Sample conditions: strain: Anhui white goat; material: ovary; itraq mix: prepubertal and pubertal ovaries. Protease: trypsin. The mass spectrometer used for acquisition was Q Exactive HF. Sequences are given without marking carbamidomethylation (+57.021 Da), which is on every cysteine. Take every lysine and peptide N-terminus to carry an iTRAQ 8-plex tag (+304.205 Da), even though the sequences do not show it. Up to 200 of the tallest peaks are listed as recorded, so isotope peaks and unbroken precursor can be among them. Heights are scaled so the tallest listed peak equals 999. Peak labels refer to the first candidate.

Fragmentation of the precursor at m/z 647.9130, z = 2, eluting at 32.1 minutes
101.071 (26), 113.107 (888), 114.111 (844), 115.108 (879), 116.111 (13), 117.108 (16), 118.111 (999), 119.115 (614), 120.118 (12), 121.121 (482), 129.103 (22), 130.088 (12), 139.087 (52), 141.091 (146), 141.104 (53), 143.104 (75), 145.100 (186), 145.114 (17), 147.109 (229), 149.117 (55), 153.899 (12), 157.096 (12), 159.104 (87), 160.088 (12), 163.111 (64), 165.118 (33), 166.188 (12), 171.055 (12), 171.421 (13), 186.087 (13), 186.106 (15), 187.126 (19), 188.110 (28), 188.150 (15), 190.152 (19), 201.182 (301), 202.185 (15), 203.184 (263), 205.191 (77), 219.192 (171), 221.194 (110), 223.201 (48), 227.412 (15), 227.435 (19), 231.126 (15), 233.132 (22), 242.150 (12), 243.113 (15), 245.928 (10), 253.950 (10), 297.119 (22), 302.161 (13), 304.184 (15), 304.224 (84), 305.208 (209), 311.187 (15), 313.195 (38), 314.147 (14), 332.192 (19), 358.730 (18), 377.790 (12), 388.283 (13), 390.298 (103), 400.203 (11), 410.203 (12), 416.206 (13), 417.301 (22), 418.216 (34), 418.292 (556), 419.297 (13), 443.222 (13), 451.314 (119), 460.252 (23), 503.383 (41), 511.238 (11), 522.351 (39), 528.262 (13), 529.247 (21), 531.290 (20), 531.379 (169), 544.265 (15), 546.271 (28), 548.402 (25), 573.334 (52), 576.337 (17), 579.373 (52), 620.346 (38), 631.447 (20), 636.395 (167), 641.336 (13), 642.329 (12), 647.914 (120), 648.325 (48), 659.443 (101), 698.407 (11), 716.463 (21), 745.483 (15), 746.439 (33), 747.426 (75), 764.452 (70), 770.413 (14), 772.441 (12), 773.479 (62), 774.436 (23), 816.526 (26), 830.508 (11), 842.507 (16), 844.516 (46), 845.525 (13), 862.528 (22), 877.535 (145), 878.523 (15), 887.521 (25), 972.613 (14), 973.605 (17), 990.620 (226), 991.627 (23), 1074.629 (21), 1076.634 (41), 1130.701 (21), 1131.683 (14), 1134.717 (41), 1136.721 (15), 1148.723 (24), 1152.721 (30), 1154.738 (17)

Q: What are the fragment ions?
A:
- 451.31: y1
- 522.35: y2
- 579.37: y3
- 636.40: y4
- 764.45: y5
- 877.54: y6
- 418.29: b1
- 531.38: b2
- 659.44: b3
- 716.46: b4
- 773.48: b5
- 844.52: b6
- 747.43: y5-17
- 390.30: a1
- 503.38: a2
- 631.45: a3
- 745.48: a5
- 647.91: prec^2
- 186.09: internal GGA
- 101.07: imm. Q
- 305.21: whole tag
- 113.11: tag reporter
- 114.11: tag reporter
- 115.11: tag reporter
- 116.11: tag reporter
- 117.11: tag reporter
- 118.11: tag reporter
- 119.12: tag reporter
- 120.12: tag reporter
- 121.12: tag reporter
- 419.30: b1 iso1
- 845.53: b6 iso1

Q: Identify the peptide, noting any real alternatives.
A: ILQGGAK - 95%